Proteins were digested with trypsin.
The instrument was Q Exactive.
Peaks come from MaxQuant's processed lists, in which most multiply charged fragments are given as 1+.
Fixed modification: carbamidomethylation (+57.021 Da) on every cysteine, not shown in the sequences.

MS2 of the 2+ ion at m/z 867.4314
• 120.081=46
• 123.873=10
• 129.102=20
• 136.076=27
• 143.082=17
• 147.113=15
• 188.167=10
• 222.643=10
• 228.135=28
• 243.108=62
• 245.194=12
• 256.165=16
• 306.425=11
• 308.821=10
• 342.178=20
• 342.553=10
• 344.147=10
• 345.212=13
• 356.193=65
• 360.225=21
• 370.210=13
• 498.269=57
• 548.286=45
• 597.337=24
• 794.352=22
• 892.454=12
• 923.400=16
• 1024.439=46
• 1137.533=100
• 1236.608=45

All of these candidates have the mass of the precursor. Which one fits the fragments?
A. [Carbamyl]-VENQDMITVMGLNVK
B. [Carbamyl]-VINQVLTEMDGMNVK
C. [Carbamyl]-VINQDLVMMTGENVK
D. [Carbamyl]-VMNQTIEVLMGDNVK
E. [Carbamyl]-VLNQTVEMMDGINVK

Candidate B. b and y ions matched: 3 for A, 13 for B, 7 for C, 3 for D and 7 for E.

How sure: 0.85
Annotation: y1-H2O = 129.102; b1 = 143.082; y1 = 147.113; internal-IN = 228.135; internal-NQ = 243.108; b2 = 256.165; internal-NQV = 342.178; internal-INQ = 356.193; y3 = 360.225; b3 = 370.210; b4 = 498.269; y5 = 548.286; b5 = 597.337; y7 = 794.352; y8 = 923.400; y9 = 1024.439; y10 = 1137.533; y11 = 1236.608